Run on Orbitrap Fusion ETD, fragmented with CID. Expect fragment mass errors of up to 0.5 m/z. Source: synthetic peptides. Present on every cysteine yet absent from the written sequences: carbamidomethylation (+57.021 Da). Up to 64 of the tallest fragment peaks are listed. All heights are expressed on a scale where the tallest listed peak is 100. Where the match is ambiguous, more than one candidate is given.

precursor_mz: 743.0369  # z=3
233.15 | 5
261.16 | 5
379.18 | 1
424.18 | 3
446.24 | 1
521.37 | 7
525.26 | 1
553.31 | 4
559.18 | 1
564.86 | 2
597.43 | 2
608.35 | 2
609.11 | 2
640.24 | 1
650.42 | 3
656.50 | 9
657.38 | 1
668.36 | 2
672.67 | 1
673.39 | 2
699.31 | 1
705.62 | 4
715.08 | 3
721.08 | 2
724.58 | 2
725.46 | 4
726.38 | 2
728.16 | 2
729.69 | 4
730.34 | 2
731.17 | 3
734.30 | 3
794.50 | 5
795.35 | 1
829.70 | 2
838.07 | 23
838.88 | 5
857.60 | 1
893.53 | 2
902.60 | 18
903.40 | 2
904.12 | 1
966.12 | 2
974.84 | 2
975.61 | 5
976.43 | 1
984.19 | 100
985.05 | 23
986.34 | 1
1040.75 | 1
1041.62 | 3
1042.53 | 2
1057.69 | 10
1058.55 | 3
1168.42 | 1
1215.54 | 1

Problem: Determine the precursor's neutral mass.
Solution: Applying (m/z − 1.00728) × 3 yields 2226.089 Da.

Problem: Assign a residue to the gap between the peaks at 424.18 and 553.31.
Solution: It works out to 129.13, which fits glutamate (E) (residue mass 129.04).

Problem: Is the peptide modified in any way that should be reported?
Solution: Modifications to report: none.

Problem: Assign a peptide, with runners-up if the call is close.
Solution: IFYESENESSPSIFSIHLK
Reliability: 99%

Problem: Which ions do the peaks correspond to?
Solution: a2 (233.15) | b2 (261.16) | b3 (424.18) | y9++ (521.37) | b4 (553.31) | y11++ (608.35) | y17+++ (656.50) | y18+++ (705.62) | y14++ (794.50) | y15++ (838.07) | y16-H2O++ (893.53) | y16++ (902.60) | y17++ (984.19) | y9 (1041.62) | y9 iso1 (1042.53) | y18++ (1057.69)

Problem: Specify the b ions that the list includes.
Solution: b2, b3 and b4.

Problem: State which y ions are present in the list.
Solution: y9, y11, y14, y15, y16, y17 and y18.

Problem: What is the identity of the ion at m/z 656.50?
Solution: The peak at m/z 656.50 belongs to y17+++, i.e. the last 17 residues (YESENESSPSIFSIHLK), charge 3+.

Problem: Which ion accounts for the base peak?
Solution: Assignment for m/z 984.19: y17++, i.e. the last 17 residues (YESENESSPSIFSIHLK), charge 2+.